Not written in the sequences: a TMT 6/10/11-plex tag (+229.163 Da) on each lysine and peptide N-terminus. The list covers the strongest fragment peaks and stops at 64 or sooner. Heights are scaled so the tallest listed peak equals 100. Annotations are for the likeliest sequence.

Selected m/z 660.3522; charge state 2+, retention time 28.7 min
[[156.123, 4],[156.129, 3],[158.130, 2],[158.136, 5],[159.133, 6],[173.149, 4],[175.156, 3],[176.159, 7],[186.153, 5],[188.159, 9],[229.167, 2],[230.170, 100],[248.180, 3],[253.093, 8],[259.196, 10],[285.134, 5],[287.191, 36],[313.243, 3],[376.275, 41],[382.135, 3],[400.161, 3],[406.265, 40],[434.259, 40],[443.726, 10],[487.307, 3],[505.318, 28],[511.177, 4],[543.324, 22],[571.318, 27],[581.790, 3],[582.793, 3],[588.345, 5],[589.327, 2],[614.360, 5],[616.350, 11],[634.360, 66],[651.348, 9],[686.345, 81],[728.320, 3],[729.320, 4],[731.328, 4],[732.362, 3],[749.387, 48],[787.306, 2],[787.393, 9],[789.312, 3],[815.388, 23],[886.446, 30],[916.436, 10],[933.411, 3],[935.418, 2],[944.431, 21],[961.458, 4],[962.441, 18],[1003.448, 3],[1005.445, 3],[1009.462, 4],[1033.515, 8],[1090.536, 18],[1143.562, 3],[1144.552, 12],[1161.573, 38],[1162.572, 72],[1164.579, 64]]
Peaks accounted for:
230.170	tag ion
686.345	b4
634.360	y3
749.387	y4
376.275	y1
434.259	b2
406.265	a2
287.191	b1
886.446	y5
505.318	y2
571.318	b3
815.388	b5
543.324	a3
944.431	b6
616.350	y3-H2O
916.436	a6
259.196	a1
443.726	y5(2+)
651.348	p-H2O(2+)
787.393	a5
1033.515	y6
253.093	int(HD)
285.134	int(FH)
511.177	int(HDEE)
487.307	y2-H2O
382.135	int(HDE)
400.161	int(FHD)
732.362	y4-NH3
Best hit: GFHDEEK (high)
Formula: C53[13C]8H92N12[15N]2O18 | Calculated mass: 1318.6923 Da | Error: -1.9 ppm | Matched intensity: 67% | Backbone bonds with an ion: 6 of 6 | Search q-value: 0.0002 | Observed mass: 1318.690 Da

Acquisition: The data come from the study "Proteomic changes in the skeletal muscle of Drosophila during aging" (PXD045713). Sampled organism(s): Drosophila melanogaster. Experimental condition: run type: fraction series; strain: w1118; material: thorax (skeletal muscle), male; mixed conditions: age 1 week and 8 weeks; fraction: 5. Proteolysis: trypsin. How were the spectra acquired? On Orbitrap Fusion, using HCD.